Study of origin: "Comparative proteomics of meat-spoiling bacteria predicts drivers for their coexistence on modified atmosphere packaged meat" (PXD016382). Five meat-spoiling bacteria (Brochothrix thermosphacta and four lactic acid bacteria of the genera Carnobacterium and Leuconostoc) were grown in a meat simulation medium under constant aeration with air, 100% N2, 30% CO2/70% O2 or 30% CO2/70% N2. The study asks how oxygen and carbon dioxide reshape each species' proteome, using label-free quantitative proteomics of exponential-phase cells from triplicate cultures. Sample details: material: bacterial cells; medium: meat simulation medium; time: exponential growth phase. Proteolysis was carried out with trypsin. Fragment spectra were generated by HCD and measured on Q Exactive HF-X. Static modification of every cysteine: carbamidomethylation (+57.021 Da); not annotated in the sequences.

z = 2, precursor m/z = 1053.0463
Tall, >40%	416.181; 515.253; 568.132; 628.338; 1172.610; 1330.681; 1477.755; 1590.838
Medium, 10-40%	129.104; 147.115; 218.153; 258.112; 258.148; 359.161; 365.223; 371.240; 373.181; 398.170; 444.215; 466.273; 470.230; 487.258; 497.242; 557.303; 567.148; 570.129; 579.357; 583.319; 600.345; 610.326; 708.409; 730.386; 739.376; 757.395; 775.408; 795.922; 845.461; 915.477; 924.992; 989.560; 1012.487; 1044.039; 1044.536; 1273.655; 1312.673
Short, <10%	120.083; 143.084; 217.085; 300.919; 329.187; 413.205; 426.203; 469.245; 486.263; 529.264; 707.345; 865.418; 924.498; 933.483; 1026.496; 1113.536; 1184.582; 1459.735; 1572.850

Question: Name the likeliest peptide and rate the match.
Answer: AADTGVLFGTPTEHEITFAK [99%]

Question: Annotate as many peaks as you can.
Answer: 147.115 = y1 | 218.153 = y2 | 365.223 = y3 | 466.273 = y4 | 579.357 = y5 | 845.461 = y7 | 1172.610 = y10 | 1273.655 = y11 | 1330.681 = y12 | 1477.755 = y13 | 739.376 = y13^2 | 1590.838 = y14 | 795.922 = y14^2 | 924.498 = y17^2 | 143.084 = b2 | 258.112 = b3 | 359.161 = b4 | 416.181 = b5 | 515.253 = b6 | 628.338 = b7 | 775.408 = b8 | 933.483 = b10 | 129.104 = y1-H2O | 1312.673 = y12-H2O | 1459.735 = y13-H2O | 398.170 = b5-H2O | 497.242 = b6-H2O | 610.326 = b7-H2O | 757.395 = b8-H2O | 915.477 = b10-H2O | 487.258 = a6 | 600.345 = a7 | 1044.039 = p-H2O^2 | 1044.536 = p-NH3^2 | 217.085 = int DT | 258.148 = int TGV | 707.345 = int PTEHEI | 120.083 = immonium F | 924.992 = y17^2+i

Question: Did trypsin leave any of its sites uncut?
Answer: No site was missed.